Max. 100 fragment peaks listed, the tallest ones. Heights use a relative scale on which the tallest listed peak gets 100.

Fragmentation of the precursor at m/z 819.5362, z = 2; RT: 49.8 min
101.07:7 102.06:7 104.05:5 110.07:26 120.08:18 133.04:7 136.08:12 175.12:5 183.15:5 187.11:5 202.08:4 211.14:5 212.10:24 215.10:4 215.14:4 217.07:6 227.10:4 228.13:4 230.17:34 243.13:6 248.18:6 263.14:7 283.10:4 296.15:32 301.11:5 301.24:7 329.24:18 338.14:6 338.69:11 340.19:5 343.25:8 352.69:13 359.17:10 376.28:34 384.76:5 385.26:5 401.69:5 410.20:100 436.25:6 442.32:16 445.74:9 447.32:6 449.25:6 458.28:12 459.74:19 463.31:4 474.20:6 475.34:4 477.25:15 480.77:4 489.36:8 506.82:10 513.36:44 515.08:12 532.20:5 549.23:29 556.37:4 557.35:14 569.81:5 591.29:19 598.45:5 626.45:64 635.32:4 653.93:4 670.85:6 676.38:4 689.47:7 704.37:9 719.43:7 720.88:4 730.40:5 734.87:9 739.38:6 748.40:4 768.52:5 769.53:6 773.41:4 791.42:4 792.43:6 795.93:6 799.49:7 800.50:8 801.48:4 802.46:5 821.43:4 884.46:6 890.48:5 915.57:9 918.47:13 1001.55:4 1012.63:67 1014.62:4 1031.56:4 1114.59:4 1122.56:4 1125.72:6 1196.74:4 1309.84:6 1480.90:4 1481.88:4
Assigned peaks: 376.28 -> y(1) +K(+229.16); 489.36 -> y(2) +I; 915.57 -> y(6); 1012.63 -> y(7) +P; 506.82 -> y(7)^2+; 1125.72 -> y(8) +L; 1196.74 -> y(9) +A; 1309.84 -> y(10) +L; 329.24 -> b(1) +(+229.16)-V; 442.32 -> b(2) +L; 513.36 -> b(3) +A; 626.45 -> b(4) +L; 301.24 -> a(1); 598.45 -> a(4); 102.06 -> immonium E; 230.17 -> cleaved tag
Matches:
* (+229.16)-VLALPPESLIK(+229.16) | confident
Monoisotopic mass: 1637.0533 Da; Bonds covered: 7 of 10; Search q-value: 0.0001; From protein: Probable arginine--tRNA ligase, mitochondrial (Rars2, B0BNA3); Position in protein: 16-26; Protein's organism: Rattus norvegicus; Observed mass: 1637.058 Da

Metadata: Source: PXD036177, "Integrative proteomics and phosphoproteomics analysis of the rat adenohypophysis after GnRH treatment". The sample material stems from Rattus norvegicus. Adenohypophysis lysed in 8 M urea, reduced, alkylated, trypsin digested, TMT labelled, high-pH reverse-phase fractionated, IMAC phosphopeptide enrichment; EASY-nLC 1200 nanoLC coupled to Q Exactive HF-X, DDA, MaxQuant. Experimental condition: material: adenohypophysis; multiplexed conditions: negative control and GnRH (gonadorelin) treated. The digestion used trypsin. The experiment used HCD for fragmentation.